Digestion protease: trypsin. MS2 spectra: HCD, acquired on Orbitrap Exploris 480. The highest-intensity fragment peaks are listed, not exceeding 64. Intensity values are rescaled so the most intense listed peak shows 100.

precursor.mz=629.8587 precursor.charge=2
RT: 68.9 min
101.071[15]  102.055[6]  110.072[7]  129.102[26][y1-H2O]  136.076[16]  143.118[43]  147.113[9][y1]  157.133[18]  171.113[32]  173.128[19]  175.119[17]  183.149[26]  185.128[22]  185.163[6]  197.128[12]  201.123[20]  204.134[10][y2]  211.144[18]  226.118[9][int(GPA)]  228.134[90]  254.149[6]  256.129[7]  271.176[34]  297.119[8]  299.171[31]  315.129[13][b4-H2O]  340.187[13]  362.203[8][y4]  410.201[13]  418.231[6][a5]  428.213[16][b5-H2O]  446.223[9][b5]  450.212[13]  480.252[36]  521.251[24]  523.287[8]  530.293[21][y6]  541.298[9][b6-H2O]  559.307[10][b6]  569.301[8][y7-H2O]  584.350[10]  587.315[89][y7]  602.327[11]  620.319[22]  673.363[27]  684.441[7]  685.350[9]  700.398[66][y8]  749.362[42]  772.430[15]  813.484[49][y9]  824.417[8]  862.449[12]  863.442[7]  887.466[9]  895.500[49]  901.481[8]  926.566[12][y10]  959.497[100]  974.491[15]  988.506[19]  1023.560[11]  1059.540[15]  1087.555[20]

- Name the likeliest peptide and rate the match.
  1. GSSTLILGPAGTGK [0.90]
Looks chimeric with: AVGAPIEVAGM(ox)AR [z=2] - b2 = 171.113 | y1 = 175.119 | b3 = 228.134 | b4 = 299.171 | y4 = 450.212 | y5 = 521.251 | y6 = 620.319 | y7 = 749.362 | y8 = 862.449 | y9 = 959.497 | y11 = 1087.555